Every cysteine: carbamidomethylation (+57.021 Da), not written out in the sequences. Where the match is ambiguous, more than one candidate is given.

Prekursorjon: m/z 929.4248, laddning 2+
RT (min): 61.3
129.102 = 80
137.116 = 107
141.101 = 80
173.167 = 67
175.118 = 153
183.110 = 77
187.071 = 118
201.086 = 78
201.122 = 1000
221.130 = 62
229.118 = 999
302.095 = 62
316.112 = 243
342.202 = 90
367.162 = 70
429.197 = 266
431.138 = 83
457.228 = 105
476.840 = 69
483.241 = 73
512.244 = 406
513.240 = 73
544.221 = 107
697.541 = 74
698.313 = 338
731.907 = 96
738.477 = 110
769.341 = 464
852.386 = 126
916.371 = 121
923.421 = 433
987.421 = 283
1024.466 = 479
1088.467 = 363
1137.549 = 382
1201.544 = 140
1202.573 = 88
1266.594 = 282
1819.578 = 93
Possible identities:
* DLLDAELTAM[+15.9949]AGESYSR	confident, 99%
Formula: C77H124N20O31S
Calculated mass: 1856.8462 Da
Mass error: -6.0 ppm
Protein match: Serine/threonine-protein kinase mTOR (MTOR, P42345)
Order taken from the database: D1-L2, A5-E6, G12-E13, S14-S16
Matched peaks:
m/z 175.118: y1
m/z 187.071: int(DA)
m/z 201.086: int(AE)
m/z 201.122: a2
m/z 229.118: b2
m/z 316.112: int(DAE)
m/z 342.202: b3
m/z 429.197: int(LDAE)
m/z 457.228: b4
m/z 512.244: y4
m/z 698.313: y6
m/z 769.341: y7
m/z 852.386: y8-CH4SO
m/z 916.371: y8
m/z 923.421: y9-CH4SO
m/z 987.421: y9
m/z 1024.466: y10-CH4SO
m/z 1088.467: y10
m/z 1137.549: y11-CH4SO
m/z 1201.544: y11
m/z 1266.594: y12-CH4SO

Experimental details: Taxon: Homo sapiens. Proteins were digested with trypsin. Peptide fragmentation: HCD.